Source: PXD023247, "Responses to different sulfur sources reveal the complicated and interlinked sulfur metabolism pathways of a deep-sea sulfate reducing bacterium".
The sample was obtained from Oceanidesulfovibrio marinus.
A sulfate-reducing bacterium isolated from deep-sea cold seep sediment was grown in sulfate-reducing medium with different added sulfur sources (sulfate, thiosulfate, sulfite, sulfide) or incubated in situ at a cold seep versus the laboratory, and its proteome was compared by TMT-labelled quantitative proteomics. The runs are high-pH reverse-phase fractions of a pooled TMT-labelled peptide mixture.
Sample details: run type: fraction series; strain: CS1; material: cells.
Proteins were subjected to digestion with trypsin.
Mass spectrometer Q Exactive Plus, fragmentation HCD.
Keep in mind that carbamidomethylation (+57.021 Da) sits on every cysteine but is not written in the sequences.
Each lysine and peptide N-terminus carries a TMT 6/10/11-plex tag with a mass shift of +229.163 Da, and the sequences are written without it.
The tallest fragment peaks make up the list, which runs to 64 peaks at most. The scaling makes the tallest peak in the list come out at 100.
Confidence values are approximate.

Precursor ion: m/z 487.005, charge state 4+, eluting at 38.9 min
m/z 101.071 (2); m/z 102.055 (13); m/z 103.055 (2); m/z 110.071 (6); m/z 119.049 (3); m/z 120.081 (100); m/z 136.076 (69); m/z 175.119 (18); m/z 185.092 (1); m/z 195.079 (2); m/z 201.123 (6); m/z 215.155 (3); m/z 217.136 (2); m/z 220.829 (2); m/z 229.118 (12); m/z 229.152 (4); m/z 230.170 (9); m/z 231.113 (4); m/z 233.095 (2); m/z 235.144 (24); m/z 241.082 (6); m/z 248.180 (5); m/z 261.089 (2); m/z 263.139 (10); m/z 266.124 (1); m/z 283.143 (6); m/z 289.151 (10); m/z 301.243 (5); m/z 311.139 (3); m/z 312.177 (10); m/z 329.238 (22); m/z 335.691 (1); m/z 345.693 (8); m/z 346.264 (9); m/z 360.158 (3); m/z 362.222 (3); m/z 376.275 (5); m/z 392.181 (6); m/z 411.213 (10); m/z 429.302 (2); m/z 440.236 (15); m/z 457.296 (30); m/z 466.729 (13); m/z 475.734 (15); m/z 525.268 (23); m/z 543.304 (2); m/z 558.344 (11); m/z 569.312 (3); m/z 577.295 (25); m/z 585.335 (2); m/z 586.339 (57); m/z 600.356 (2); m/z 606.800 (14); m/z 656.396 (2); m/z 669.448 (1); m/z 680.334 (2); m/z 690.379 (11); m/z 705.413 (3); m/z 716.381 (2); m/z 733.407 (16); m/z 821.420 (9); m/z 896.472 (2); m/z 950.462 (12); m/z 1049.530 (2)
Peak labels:
101.071 → immonium Q
102.055 → immonium E
110.071 → immonium H
120.081 → immonium F
136.076 → immonium Y
175.119 → y1
201.123 → internal VE-CO
229.118 → internal VE
230.170 → tag ion
233.095 → internal EM-CO
235.144 → internal YV-CO
261.089 → internal EM
263.139 → internal YV
266.124 → internal HQ
283.143 → internal FY-CO
289.151 → y4²⁺
301.243 → a1
311.139 → internal FY
312.177 → y2
329.238 → b1
345.693 → y5²⁺
360.158 → internal VEM
392.181 → internal YVE
411.213 → y6²⁺
429.302 → a2
440.236 → y3
457.296 → b2
466.729 → y7-H2O²⁺
475.734 → y7²⁺
525.268 → y8²⁺
558.344 → a3
569.312 → b3-NH3
577.295 → y4
586.339 → b3
606.800 → y9²⁺
680.334 → y10²⁺
690.379 → y5
705.413 → a4
716.381 → b4-NH3
733.407 → b4
821.420 → y6
896.472 → b5
950.462 → y7
1049.530 → y8
What it could be:
  VQEFYVEMLHQHR [near certain]
Mods: only the fixed ones
Monoisotopic mass: 1943.9879 Da
Explained intensity: 91%
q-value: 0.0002
Precursor neutral mass: 1943.991 Da
Order taken from the database: none